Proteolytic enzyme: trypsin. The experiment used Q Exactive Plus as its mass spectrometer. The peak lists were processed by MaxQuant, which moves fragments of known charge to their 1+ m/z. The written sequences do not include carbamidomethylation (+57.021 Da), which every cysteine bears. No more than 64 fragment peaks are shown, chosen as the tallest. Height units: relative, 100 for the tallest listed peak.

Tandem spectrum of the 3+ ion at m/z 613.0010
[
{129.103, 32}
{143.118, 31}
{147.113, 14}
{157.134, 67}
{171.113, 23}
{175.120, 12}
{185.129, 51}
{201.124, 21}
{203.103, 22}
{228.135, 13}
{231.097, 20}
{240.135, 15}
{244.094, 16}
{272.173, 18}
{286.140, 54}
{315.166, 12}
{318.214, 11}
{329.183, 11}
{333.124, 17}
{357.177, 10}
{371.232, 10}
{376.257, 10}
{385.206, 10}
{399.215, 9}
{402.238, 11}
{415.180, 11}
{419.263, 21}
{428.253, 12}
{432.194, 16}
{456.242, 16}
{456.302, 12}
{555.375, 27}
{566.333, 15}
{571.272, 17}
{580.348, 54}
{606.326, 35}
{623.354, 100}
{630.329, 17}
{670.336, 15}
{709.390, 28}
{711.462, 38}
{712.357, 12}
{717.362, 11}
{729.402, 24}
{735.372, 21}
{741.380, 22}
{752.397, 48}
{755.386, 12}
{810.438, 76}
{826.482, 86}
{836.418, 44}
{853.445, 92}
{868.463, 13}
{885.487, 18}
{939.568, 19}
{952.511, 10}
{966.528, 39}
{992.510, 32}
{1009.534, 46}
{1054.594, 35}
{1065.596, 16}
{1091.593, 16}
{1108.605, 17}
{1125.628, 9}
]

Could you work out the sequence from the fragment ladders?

Precursor neutral mass is 1835.981 Da (m/z 613.0010, charge state 3+).

y series, reading in from the C-terminus, initial value water plus a proton (19.018):
y1 147.113: +128.095 = K
y2 318.214: +171.101 = K(+43.01)
y3 419.263: +101.049 = T
y4 566.333: +147.070 = F
y5 623.354: +57.021 = G
y6 752.397: +129.043 = E
y7 853.445: +101.048 = T
y8 952.511: +99.066 = V
y9 1009.534: +57.023 = G
y10 1108.605: +99.071 = V
Step from the last y ion to MH+: 728.38 = a gap (residues unknown)

b series (read from the N-terminus; start 1.007, a proton):
b2 185.129: +184.122 = possibly A + L/I (order not shown)
b 630.329: +445.200 = a gap (residues unknown)
b 729.402: +99.073 = V
b 885.487: +156.085 = possibly R, or G + V (order not shown)

So far the sequence reads [184.122 Da][445.200 Da]VVGVTEGFTK(+43.01)K, with masses in place of the unread parts.

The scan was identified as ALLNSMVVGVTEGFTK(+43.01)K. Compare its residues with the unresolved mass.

184.122 = AL (calculated 184.121)
445.200 = LNSM (calculated 445.200)
Its calculated mass is 1835.982 Da, and the precursor gives 1835.981.

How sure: 0.90
Peaks accounted for: 129.103 = y1-18, 147.113 = y1, 157.134 = a2, 185.129 = b2, 201.124 = internal-VT, 203.103 = internal-TE-28, 228.135 = internal-LN, 231.097 = internal-TE, 315.166 = internal-LNS, 318.214 = y2, 333.124 = internal-NSM, 402.238 = y3-17, 419.263 = y3, 428.253 = internal-LLNS, 432.194 = internal-NSMV, 566.333 = y4, 606.326 = y5-17, 623.354 = y5, 630.329 = b6, 729.402 = b7, 735.372 = y6-17, 752.397 = y6, 836.418 = y7-17, 853.445 = y7, 868.463 = b9-17, 885.487 = b9, 952.511 = y8, 992.510 = y9-17, 1009.534 = y9, 1108.605 = y10